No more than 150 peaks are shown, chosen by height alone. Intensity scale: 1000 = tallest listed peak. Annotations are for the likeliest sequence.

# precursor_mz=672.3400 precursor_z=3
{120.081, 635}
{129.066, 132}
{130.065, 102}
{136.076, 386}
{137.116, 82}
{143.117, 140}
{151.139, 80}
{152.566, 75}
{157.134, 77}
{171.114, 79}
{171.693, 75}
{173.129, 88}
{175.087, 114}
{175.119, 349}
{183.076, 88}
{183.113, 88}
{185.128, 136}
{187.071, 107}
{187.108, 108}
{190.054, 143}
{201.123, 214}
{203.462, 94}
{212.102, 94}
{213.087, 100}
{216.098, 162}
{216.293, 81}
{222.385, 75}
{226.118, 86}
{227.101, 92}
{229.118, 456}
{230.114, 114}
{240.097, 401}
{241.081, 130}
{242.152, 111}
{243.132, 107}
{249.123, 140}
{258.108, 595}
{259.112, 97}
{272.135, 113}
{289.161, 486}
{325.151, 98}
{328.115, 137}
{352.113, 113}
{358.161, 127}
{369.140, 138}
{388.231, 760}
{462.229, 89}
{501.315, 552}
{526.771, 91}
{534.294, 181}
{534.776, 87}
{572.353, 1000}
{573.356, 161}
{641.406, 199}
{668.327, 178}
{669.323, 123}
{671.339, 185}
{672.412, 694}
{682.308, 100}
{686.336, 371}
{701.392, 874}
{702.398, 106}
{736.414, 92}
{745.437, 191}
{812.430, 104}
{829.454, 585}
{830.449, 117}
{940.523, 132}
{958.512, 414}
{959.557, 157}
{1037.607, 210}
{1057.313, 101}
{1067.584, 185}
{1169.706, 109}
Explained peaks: 175.119 is y1 | 289.161 is y2 | 388.231 is y3 | 501.315 is y4 | 572.353 is y5 | 701.392 is y6 | 829.454 is y7 | 229.118 is b2 | 686.336 is b6 | 272.135 is y2-NH3 | 812.430 is y7-NH3 | 534.776 is y9-H2O++ | 668.327 is b6-H2O | 201.123 is a2 | 157.134 is internal AL-CO | 185.128 is internal AL | 216.098 is internal NT | 230.114 is internal EQ-CO | 240.097 is internal EQ-H2O | 243.132 is internal LE | 258.108 is internal EQ | 358.161 is internal DLE | 259.112 is internal EQ iso1 | 573.356 is y5 iso1 | 702.398 is y6 iso1
Call: IDLENTLEQEQEALVNR isolated at M+1, 85%; else something unlisted, 15%
Modifications: none
Elemental formula: C84H140N24O33
Calculated monoisotopic mass: 2013.0015 Da
Backbone bonds with an ion: 9 of 16
Source protein: Coiled-coil domain-containing protein 6 (CCDC6, Q16204)
Protein positions: 200-216
Taxon: Homo sapiens

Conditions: In terms of species, the sample is from Homo sapiens. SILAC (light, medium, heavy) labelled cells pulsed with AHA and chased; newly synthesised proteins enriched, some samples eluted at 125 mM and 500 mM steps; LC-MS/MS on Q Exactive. Experimental condition: material: cells. Digestion enzyme: trypsin. MS/MS fragmentation: HCD.